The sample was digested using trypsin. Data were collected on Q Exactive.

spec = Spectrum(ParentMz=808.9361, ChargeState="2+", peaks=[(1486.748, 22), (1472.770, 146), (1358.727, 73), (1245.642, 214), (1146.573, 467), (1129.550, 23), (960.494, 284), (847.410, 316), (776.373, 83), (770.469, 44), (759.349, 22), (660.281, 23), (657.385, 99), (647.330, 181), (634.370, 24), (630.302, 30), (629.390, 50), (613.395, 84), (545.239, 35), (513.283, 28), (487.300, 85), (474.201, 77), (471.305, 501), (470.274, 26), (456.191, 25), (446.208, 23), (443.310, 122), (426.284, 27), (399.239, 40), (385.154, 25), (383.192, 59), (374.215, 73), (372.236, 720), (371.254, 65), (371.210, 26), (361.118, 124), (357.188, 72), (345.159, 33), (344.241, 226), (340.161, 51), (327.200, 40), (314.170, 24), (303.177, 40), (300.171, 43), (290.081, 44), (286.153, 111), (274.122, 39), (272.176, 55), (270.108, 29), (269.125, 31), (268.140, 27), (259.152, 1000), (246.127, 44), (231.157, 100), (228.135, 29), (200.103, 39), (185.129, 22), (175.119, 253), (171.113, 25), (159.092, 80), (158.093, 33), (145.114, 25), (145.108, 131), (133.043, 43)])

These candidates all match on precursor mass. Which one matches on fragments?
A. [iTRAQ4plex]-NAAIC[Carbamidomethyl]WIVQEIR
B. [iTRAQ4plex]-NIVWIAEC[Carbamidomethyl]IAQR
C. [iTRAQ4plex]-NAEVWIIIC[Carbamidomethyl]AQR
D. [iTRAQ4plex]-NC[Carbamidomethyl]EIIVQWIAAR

Pick B, [iTRAQ4plex]-NIVWIAEC[Carbamidomethyl]IAQR.

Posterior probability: 99%
Peak labels: {"133.043": "immonium C(cam)", "145.108": "intact tag", "158.093": "y1-NH3", "159.092": "immonium W", "175.119": "y1", "185.129": "int. IA", "200.103": "int. AQ", "231.157": "a1", "246.127": "int. C[Carbamidomethyl]I-CO", "259.152": "b1", "272.176": "int. WI-CO", "274.122": "int. C[Carbamidomethyl]I", "286.153": "y2-NH3", "290.081": "int. EC[Carbamidomethyl]", "300.171": "int. WI", "303.177": "y2", "314.170": "int. IAE", "344.241": "a2", "345.159": "int. C[Carbamidomethyl]IA", "357.188": "y3-NH3", "361.118": "int. AEC[Carbamidomethyl]", "371.210": "int. WIA", "372.236": "b2", "374.215": "y3", "399.239": "int. IVW", "443.310": "a3", "470.274": "y4-NH3", "471.305": "b3", "474.201": "int. IAEC[Carbamidomethyl]", "487.300": "y4", "629.390": "a4", "630.302": "y5-NH3", "647.330": "y5", "657.385": "b4", "759.349": "y6-NH3", "770.469": "b5", "776.373": "y6", "847.410": "y7", "960.494": "y8", "1129.550": "y9-NH3", "1146.573": "y9", "1245.642": "y10", "1358.727": "y11"}